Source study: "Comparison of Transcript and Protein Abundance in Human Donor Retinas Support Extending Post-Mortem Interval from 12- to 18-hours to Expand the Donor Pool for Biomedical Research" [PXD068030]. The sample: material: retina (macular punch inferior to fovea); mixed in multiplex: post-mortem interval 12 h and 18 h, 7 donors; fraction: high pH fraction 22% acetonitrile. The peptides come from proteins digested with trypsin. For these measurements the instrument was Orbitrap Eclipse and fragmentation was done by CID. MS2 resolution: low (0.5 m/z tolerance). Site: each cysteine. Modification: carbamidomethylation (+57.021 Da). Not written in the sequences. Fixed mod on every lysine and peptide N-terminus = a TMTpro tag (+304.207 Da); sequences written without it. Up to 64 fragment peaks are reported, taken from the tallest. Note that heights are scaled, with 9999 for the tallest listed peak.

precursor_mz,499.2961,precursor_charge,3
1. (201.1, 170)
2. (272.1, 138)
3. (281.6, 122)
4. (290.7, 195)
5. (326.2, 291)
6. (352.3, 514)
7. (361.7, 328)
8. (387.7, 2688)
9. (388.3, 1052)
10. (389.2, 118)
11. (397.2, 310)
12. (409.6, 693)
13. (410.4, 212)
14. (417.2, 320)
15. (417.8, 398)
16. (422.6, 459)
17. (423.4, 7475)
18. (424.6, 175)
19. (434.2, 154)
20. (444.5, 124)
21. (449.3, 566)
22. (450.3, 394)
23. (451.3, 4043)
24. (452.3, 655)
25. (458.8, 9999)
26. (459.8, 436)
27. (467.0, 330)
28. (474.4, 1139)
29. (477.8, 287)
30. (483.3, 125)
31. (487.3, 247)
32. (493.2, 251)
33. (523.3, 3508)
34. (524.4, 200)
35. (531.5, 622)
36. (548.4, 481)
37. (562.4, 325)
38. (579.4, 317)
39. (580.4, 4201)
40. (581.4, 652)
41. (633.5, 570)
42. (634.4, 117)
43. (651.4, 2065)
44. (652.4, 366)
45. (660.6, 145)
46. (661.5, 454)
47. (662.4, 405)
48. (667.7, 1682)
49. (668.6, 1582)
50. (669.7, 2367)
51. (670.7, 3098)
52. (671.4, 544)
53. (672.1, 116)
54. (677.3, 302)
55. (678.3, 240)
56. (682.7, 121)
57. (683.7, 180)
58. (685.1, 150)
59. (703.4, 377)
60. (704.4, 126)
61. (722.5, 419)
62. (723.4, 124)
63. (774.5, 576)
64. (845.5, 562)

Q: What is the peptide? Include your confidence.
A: AQAQAAAEK
Match probability: 0.99

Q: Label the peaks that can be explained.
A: y1 (451.3), y2 (580.4), y3 (651.4), y3++ (326.2), y4 (722.5), y4++ (361.7), b4 (703.4), b4++ (352.3), b5 (774.5), b5++ (387.7), b6 (845.5), b6++ (423.4), b7++ (458.8), b8++ (523.3), y2-H2O (562.4), y3-H2O (633.5), b2-NH3 (487.3), y2 isotope (581.4), y3-H2O isotope (634.4), y3 isotope (652.4), b4 isotope (704.4), y4 isotope (723.4)

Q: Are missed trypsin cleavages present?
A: No site was missed.

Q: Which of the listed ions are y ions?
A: y1, y2, y3 and y4.